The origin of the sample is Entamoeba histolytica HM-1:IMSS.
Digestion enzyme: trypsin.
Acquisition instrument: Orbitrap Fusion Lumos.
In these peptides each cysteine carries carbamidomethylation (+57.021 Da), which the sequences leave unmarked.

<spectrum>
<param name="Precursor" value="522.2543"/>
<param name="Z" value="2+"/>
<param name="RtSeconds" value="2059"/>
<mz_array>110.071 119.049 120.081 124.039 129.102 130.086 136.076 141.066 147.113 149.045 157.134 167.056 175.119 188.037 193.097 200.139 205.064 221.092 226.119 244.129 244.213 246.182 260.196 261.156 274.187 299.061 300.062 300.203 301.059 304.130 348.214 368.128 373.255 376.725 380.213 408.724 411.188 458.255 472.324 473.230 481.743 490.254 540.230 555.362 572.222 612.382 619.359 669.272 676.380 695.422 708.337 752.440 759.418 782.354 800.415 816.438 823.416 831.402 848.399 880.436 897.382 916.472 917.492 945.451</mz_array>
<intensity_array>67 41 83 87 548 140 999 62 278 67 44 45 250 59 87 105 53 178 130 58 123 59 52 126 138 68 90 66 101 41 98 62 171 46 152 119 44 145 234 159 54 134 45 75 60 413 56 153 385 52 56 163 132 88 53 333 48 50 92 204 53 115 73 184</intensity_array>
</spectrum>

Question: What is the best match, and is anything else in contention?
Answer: YGM[Oxidation]GM[Oxidation]VVVR
Estimated confidence: 99%

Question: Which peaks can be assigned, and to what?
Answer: 175.119: y(1); 274.187: y(2); 373.255: y(3); 472.324: y(4); 619.359: y(5); 676.380: y(6); 823.416: y(7); 880.436: y(8); 221.092: b(2); 368.128: b(3); 555.362: y(5)-CH4SO; 612.382: y(6)-CH4SO; 759.418: y(7)-CH4SO; 816.438: y(8)-CH4SO; 304.130: b(3)-CH4SO; 193.097: a(2); 490.254: parent-CH4SO(2+); 136.076: imm(Y)

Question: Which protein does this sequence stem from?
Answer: Malate dehydrogenase, putative (EHI_165350, C4M213), residues 111 to 119.

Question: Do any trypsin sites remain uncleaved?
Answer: Count: 0.